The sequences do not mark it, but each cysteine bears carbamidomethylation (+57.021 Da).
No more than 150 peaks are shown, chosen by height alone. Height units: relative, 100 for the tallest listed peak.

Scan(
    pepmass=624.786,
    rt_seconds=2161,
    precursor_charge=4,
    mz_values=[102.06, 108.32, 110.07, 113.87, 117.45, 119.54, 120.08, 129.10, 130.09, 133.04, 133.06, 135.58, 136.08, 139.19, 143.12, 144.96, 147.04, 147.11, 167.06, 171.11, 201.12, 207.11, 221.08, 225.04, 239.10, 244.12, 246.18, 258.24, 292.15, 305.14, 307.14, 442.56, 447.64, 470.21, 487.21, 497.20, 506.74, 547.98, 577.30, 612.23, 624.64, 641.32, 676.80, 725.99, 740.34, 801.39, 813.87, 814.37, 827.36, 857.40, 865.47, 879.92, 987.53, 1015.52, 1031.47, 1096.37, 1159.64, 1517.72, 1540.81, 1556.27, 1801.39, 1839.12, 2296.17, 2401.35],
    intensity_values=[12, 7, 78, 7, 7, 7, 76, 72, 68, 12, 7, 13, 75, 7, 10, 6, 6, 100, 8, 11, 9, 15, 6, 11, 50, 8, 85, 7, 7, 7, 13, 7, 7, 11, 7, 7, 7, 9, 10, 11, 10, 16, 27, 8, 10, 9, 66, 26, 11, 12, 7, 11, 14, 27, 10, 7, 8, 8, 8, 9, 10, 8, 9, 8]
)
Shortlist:
  FSRGYESFGIHRCSDGGIYCK (0.90)
Theoretical neutral mass: 2495.1110 Da
Intensity explained: 50%
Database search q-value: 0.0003
Order taken from the database: F1-E6, F8-G9, H11-G17
Fragment matches: {"147.11": "y1", "110.07": "H immonium", "120.08": "F immonium", "136.08": "Y immonium", "129.10": "y1-H2O", "130.09": "y1-NH3", "676.80": "y11²⁺", "207.11": "a2", "307.14": "y2", "133.04": "C(cam) immonium", "102.06": "E immonium", "470.21": "y3", "171.11": "int(GI)", "827.36": "b7", "740.34": "b6", "143.12": "int(GI-CO)", "1031.47": "b9", "292.15": "y4²⁺"}

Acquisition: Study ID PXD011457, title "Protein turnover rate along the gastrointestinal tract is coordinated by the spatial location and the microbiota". Organism of origin: Mus musculus. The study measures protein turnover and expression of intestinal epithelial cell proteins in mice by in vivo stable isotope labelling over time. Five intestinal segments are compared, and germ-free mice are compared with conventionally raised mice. Sample conditions: fraction: SAX fraction pH 3. The protease used was trypsin. Which fragmentation method? HCD.